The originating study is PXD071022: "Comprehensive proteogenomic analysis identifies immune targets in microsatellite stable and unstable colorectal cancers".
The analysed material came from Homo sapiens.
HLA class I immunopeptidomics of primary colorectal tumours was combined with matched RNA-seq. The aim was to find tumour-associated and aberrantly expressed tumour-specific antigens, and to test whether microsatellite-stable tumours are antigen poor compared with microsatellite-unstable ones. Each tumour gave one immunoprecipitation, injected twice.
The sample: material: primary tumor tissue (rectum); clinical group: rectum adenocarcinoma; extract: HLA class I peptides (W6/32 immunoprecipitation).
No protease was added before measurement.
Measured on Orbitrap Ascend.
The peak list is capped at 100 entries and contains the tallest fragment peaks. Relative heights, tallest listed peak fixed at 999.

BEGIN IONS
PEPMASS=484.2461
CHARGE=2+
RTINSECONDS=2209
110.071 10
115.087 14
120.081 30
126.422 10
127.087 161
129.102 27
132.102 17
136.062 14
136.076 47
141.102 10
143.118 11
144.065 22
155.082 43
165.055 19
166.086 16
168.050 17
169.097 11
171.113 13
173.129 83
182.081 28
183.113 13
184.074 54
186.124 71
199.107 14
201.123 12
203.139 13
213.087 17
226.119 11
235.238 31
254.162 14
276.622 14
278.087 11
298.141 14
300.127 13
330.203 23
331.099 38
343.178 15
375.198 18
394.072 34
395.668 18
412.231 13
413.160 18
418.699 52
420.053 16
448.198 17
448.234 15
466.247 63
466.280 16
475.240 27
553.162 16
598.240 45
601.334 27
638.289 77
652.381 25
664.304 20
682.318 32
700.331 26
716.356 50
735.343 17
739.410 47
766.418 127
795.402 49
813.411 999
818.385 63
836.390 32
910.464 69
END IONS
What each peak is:
- y1 +L, 132.102
- y3 +PT, 330.203
- y5 +RD, 601.334
- y6 +D, 716.356
- y7 +P, 813.411
- y8 +P, 910.464
- b2 +GP, 155.082
- b6, 638.289
- b7 +P, 735.343
- b8 +T, 836.390
- b8²⁺, 418.699
- y7-H2O, 795.402
- b8-H2O, 818.385
- a2, 127.087
- p-H2O²⁺, 475.240
- int. PT-CO, 171.113
- int. PT, 199.107
- int. PD, 213.087
- int. PDRDPT, 682.318
Hits: {"GPPDRDPTL": "99%"}
Modifications: none; Explained intensity: 59%; Species: Homo sapiens; Order taken from the database: R5-D6